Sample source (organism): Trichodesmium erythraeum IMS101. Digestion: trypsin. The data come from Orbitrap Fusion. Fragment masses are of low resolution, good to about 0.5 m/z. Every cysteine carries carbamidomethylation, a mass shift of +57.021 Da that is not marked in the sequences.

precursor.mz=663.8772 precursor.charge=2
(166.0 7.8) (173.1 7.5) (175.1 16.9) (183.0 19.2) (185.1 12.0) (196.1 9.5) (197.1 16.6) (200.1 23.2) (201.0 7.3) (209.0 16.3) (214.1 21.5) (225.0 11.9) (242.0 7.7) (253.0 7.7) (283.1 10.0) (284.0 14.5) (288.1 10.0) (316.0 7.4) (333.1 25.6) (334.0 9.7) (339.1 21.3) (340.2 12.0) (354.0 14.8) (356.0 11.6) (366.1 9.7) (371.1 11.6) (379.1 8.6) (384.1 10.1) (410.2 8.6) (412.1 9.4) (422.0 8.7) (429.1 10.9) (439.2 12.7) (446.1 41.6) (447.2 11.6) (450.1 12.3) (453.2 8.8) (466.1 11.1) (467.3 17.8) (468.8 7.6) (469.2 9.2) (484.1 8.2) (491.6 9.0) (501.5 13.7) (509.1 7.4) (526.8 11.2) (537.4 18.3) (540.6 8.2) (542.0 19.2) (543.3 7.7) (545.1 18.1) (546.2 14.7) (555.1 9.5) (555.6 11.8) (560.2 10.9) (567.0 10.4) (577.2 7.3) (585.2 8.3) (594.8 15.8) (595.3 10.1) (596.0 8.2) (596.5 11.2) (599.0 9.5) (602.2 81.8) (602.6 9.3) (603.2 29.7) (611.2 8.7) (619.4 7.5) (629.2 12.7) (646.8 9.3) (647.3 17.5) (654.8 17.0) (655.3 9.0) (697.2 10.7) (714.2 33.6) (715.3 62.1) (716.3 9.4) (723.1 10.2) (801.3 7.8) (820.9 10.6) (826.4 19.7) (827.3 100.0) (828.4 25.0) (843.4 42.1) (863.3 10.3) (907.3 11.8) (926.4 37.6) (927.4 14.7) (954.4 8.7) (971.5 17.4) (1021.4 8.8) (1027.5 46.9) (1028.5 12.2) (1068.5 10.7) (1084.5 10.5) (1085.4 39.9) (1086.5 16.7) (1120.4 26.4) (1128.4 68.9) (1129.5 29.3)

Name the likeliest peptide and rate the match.
QLNQQIGVISAR
Posterior probability: 0.99
Not ruled out: none

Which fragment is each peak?
175.1 -> y1+, 214.1 -> a2+, 225.0 -> b2-NH3+, 242.0 -> b2+, 316.0 -> y3-NH3+, 333.1 -> y3+, 339.1 -> b3-NH3+, 356.0 -> b3+, 429.1 -> y4-NH3+, 446.1 -> y4+, 447.2 -> y4+ isotope, 466.1 -> b4-H2O+, 484.1 -> b4+, 545.1 -> y5+, 585.2 -> y6-NH3+, 602.2 -> y6+, 654.8 -> precursor-H2O++, 715.3 -> y7+, 716.3 -> y7+ isotope, 826.4 -> y8-NH3+, 843.4 -> y8+, 863.3 -> b8-H2O+, 954.4 -> y9-NH3+, 971.5 -> y9+, 1068.5 -> y10-NH3+, 1085.4 -> y10+, 1086.5 -> y10+ isotope

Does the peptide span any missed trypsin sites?
Count: 0.

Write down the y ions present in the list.
y1, y3, y4, y5, y6, y7, y8, y9 and y10.

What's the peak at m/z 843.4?
That peak, m/z 843.4, is y8+: the last 8 residues (QIGVISAR), charge 1+.